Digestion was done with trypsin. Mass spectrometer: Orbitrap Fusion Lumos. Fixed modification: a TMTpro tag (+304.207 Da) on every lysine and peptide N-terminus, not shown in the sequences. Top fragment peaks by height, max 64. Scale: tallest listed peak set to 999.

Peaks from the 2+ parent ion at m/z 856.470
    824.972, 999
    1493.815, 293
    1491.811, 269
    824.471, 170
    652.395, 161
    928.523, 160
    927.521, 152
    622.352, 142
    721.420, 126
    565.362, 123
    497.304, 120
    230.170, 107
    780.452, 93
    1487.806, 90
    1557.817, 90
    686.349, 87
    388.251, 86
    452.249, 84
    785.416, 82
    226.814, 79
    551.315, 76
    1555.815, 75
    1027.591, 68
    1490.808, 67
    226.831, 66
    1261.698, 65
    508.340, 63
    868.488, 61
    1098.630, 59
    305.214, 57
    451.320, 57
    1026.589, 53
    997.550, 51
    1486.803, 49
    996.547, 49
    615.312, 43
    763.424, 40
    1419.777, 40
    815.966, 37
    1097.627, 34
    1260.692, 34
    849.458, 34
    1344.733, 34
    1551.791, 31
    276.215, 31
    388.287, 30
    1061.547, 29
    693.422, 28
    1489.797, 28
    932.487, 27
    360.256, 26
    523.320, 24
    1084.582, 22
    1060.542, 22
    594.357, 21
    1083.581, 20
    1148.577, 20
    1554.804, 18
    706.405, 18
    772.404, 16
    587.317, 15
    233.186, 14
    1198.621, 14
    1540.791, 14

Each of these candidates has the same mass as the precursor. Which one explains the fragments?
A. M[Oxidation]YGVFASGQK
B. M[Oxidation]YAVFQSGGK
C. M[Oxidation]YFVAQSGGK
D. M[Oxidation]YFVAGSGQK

Answer: B
b and y ion matches: 5 for A, 15 for B, 11 for C and 7 for D.

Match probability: 0.99
Identified fragments:
- y(1), 451.320
- y(2), 508.340
- y(3), 565.362
- y(4), 652.395
- y(5), 780.452
- y(6), 927.521
- y(7), 1026.589
- y(8), 1097.627
- y(9), 1260.692
- b(1), 452.249
- b(2), 615.312
- b(3), 686.349
- b(4), 785.416
- b(5), 932.487
- b(6), 1060.542
- y(5)-NH3, 763.424
- b(2)-CH4SO, 551.315
- b(3)-CH4SO, 622.352
- b(4)-CH4SO, 721.420
- b(5)-CH4SO, 868.488
- b(6)-CH4SO, 996.547
- b(7)-CH4SO, 1083.581
- a(2), 587.317
- prec-CH4SO²⁺, 824.471
- tag ion, 305.214
- y(6) M+1, 928.523
- b(6)-CH4SO M+1, 997.550
- y(7) M+1, 1027.591
- b(6) M+1, 1061.547
- b(7)-CH4SO M+1, 1084.582